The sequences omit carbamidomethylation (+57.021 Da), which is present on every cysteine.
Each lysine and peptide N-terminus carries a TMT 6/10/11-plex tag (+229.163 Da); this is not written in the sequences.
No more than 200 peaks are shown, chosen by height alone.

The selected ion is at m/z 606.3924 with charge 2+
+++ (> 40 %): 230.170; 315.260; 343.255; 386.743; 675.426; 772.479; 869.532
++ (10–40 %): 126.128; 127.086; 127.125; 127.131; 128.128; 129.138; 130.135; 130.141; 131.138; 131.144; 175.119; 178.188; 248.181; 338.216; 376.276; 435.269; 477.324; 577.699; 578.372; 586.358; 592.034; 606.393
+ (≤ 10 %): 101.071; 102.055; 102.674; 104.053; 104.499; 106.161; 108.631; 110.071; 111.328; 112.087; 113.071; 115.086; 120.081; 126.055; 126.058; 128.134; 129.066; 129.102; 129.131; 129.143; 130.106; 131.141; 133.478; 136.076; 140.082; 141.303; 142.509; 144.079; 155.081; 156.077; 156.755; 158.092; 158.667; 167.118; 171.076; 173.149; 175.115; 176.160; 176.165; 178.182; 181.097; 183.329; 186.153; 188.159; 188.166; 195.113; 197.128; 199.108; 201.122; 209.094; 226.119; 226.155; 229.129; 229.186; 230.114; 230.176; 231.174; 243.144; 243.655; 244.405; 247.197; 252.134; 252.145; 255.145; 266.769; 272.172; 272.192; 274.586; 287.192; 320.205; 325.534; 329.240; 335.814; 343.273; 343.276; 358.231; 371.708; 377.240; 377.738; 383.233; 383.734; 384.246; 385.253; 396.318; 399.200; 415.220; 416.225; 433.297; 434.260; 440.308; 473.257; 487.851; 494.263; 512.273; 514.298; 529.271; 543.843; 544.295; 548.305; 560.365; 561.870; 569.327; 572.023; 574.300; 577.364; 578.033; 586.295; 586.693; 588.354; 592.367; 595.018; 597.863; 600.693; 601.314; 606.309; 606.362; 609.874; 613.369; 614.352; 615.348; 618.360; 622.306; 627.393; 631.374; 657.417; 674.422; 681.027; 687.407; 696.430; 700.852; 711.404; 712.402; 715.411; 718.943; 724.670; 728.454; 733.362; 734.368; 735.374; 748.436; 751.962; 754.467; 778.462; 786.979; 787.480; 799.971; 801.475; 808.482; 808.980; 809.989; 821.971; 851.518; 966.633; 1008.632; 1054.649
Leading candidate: LPPPTTK (fairly high, 95%)
Modified residues: only the fixed ones
Chemical formula: C51[13C]8H100N10[15N]2O14
Explained intensity: 63%
Cleavages seen: 6 of 6
Protein's organism: Homo sapiens
Stretches of unproven order: none
Identified fragments: 126.13 (reporter ion), 127.13 (reporter ion), 127.13 (reporter ion), 128.13 (reporter ion), 128.13 (reporter ion), 129.13 (reporter ion), 129.14 (reporter ion), 129.14 (reporter ion), 130.14 (reporter ion), 130.14 (reporter ion), 131.14 (reporter ion), 131.14 (reporter ion), 131.14 (reporter ion), 167.12 (internal-PP-28), 181.10 (internal-PT-18), 195.11 (internal-PP), 199.11 (internal-PT), 230.17 (intact tag), 231.17 (intact tag M+1), 315.26 (a1), 338.22 (y4^2+), 343.26 (b1), 376.28 (y1), 377.74 (y5-18^2+), 386.74 (y5^2+), 435.27 (y6^2+), 440.31 (b2), 477.32 (y2), 494.26 (internal-PPPTT), 560.37 (y3-18), 578.37 (y3), 606.39 (p^2+), 657.42 (y4-18), 675.43 (y4), 754.47 (y5-18), 772.48 (y5), 851.52 (y6-18), 869.53 (y6)

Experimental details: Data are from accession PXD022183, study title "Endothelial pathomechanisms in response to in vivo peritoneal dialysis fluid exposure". Organism(s): Homo sapiens. Protein digestion was performed with trypsin. These are HCD spectra acquired on Q Exactive.